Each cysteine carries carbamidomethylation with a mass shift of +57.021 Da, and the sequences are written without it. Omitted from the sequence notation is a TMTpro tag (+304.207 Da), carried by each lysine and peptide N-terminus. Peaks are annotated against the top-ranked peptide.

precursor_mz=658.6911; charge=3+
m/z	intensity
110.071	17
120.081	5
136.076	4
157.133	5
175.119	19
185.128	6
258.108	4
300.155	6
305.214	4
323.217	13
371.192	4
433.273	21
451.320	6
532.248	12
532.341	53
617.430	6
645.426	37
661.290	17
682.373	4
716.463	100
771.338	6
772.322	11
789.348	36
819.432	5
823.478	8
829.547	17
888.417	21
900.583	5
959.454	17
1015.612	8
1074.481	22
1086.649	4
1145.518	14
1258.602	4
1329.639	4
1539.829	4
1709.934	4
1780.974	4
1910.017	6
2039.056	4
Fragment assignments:
| m/z | ion |
|---|---|
| 175.119 | y1 +R |
| 532.248 | y4 +NQD |
| 661.290 | y5 +E |
| 789.348 | y6 +Q |
| 888.417 | y7 +V |
| 959.454 | y8 +A |
| 1074.481 | y9 +D |
| 1145.518 | y10 +A |
| 1258.602 | y11 +L |
| 1329.639 | y12 +A |
| 433.273 | b1 +Q |
| 532.341 | b2 +V |
| 645.426 | b3 +I |
| 716.463 | b4 +A |
| 829.547 | b5 +L |
| 900.583 | b6 +A |
| 1015.612 | b7 +D |
| 1086.649 | b8 +A |
| 771.338 | y6-H2O |
| 772.322 | y6-NH3 |
| 1539.829 | b12-NH3 |
| 617.430 | a3 |
| 157.133 | int(IA-CO) |
| 185.128 | int(IA) |
| 258.108 | int(QE) |
| 300.155 | int(LAD) |
| 371.192 | int(ALAD) |
| 305.214 | intact tag |
Peptide call: QVIALADAVQENQDR [confident]
Calculated mass: 1973.0503 Da
Error: +0.6 ppm
From protein: Bardet-Biedl syndrome 9 (Bbs9, A0A1B0GWY0)
Precursor neutral mass: 1973.051 Da

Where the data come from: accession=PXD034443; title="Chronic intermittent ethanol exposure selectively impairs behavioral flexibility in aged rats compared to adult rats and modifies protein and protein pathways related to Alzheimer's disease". The sample comes from Rattus norvegicus. Proteolysis: trypsin. The instrument used was Q Exactive HF.